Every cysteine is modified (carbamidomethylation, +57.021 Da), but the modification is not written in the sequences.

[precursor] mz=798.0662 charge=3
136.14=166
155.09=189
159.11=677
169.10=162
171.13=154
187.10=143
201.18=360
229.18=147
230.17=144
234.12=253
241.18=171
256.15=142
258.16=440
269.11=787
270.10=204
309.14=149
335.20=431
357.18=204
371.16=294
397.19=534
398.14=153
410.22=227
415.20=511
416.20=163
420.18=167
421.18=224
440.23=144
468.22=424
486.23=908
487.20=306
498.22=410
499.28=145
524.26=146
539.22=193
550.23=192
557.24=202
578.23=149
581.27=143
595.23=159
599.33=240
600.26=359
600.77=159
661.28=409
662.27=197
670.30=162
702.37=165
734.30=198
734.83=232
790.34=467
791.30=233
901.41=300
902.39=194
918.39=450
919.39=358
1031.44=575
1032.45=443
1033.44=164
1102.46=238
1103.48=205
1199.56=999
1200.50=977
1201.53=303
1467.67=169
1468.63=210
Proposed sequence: EVWAIAGPTPGNPALQEYYTSK
Match probability: 0.99
Other contenders: -
Mods: none | Formula: C110H162N26O34 | Calculated monoisotopic mass: 2391.1747 Da | Explained intensity: 61% | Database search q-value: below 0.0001 | Organism: Trichodesmium erythraeum | Measured neutral mass: 2391.177 Da
Marked peaks:
234.12  y2
335.20  y3
498.22  y4
661.28  y5
790.34  y6
918.39  y7
1031.44  y8
1102.46  y9
1199.56  y10
600.26  y10(2+)
1467.67  y13
734.83  y13(2+)
229.18  b2
415.20  b3
486.23  b4
599.33  b5
670.30  b6
901.41  y7-NH3
397.19  b3-H2O
468.22  b4-H2O
581.27  b5-H2O
201.18  a2
136.14  immonium Y
159.11  immonium W
398.14  b3-H2O 13C
416.20  b3 13C
487.20  b4 13C
499.28  y4 13C
662.27  y5 13C
791.30  y6 13C
902.39  y7-NH3 13C
1032.45  y8 13C
1103.48  y9 13C

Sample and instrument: This sample is of Trichodesmium erythraeum IMS101 origin. The digestion used trypsin. Instrument for these spectra: Orbitrap Fusion. Fragments were measured at unit resolution, so match them within 0.5 m/z.